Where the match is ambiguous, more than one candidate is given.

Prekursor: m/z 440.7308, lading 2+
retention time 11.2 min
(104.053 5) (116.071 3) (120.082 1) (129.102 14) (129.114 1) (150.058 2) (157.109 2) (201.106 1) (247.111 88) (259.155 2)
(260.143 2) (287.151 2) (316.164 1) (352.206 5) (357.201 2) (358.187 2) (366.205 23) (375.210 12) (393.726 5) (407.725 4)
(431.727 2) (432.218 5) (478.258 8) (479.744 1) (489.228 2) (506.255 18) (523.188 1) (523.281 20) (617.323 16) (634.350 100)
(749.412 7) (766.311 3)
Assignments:
y1 +M	150.058
y2 +P	247.111
b3 +RFA	375.210
b4 +M	506.255
b5 +K	634.350
b6^2 +P	366.205
b2-NH3	287.151
b3-H2O	357.201
b3-NH3	358.187
b4-NH3	489.228
b5-NH3	617.323
a1	129.114
a4	478.258
parent-H2O^2	431.727
parent-NH3^2	432.218
MK internal	260.143
immonium M	104.053
immonium F	120.082
Proposed peptides:
1) RFAMKPM - probable, 90%
Calculated monoisotopic mass: 879.4459 Da
Explained intensity: 80%
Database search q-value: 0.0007
Protein: Ribosome hibernation promoting factor (hpf, A0A1M6BYM2)
Residues: 122-128
Cleavage: one end was not made by the enzyme
Order not fixed by the main ion series: R1-A3

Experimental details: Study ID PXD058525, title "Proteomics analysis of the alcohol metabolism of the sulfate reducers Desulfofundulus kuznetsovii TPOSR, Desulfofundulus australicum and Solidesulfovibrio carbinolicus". Recorded for this sample: organism: Desulfofundulus kuznetsovii; strain: TPOSR; material: cells; genotype: wild type; treatment: electron donor: butanol; dose: 5 mM; medium: sulfate basal medium with cobalt and vitamin B12; time: mid-exponential phase; setting: 55 °C. The proteins underwent trypsin digestion. Instrument: Orbitrap Exploris 480, HCD.